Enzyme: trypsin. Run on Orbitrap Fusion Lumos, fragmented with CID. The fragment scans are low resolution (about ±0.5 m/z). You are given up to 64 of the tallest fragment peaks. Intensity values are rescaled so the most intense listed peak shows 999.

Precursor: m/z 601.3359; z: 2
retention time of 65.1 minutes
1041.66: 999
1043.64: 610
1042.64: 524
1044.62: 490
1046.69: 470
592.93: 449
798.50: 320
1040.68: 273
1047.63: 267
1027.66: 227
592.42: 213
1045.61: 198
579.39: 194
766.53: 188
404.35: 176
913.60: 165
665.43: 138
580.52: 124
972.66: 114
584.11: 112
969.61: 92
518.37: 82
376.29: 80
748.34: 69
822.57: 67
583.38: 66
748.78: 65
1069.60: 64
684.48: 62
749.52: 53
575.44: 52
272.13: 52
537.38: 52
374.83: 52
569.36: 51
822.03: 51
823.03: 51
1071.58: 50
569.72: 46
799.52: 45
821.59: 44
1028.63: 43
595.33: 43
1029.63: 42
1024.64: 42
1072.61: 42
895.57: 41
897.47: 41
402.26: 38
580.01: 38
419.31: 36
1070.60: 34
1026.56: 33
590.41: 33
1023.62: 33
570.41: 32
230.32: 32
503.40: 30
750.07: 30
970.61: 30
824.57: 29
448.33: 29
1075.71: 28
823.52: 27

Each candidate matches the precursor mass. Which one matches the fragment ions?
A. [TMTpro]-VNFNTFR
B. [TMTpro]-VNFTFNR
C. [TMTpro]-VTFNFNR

Best fit: B

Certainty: high, 99%
Fragment assignments:
272.13 → y2-NH3
376.29 → a1
404.35 → b1
419.31 → y3-NH3
518.37 → b2
537.38 → y4
592.42 → parent-H2O^2+
665.43 → b3
684.48 → y5
766.53 → b4
798.50 → y6
799.52 → y6 M+1
895.57 → b5-H2O
913.60 → b5
1027.66 → b6
1028.63 → b6 M+1